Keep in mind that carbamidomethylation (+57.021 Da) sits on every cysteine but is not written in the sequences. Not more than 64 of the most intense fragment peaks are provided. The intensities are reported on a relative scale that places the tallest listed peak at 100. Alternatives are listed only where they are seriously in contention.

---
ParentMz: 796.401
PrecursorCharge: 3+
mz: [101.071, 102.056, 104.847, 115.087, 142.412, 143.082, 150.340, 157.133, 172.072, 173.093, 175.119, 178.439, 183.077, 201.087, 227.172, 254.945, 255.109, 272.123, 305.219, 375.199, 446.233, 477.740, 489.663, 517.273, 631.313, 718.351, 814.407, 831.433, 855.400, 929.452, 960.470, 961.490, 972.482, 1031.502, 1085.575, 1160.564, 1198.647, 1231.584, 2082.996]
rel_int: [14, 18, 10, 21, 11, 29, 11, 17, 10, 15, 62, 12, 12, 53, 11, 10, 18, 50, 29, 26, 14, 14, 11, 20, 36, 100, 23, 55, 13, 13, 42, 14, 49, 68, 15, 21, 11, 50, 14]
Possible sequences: {"(ac)-MNKGELVSAIAAEAELSNAAAER": "fairly confident, 95%"}
Mods: acetylation on the N-terminus
Protein: DNA-binding protein HU family (hupB3, Q0K1U9)
Protein's organism: Cupriavidus necator
Measured neutral mass: 2386.181 Da
Residues whose order the peaks leave open: M1-V7, S8-A9, A21-E22
Marked peaks: {"102.056": "imm E", "115.087": "int AA-CO", "143.082": "int AA", "173.093": "int AE-CO", "175.119": "y1", "183.077": "int AE-H2O", "201.087": "int AE", "272.123": "int AAE", "375.199": "y3", "446.233": "y4", "477.740": "b9-H2O^2", "517.273": "y5", "631.313": "y6", "718.351": "y7", "814.407": "b7", "831.433": "y8", "960.470": "y9", "972.482": "b9", "1031.502": "y10", "1085.575": "b10", "1160.564": "y11", "1231.584": "y12"}

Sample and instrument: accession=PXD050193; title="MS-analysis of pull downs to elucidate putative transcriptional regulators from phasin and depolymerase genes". Sample origin: Cupriavidus necator H16. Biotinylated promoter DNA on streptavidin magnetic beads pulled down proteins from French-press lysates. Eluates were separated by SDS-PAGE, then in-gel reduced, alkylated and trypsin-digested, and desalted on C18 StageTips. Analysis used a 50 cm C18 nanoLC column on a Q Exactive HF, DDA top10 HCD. Recorded for this sample: strain: Re2058/pCB113 (derived from H16); material: promoter pull-down eluate from crude protein extract; medium: mineral salts medium with canola oil and urea; treatment: promoter DNA pull-down. Proteins were proteolysed with trypsin. Instrument of acquisition: Q Exactive HF. Peaks come from MaxQuant's processed lists, in which most multiply charged fragments are given as 1+.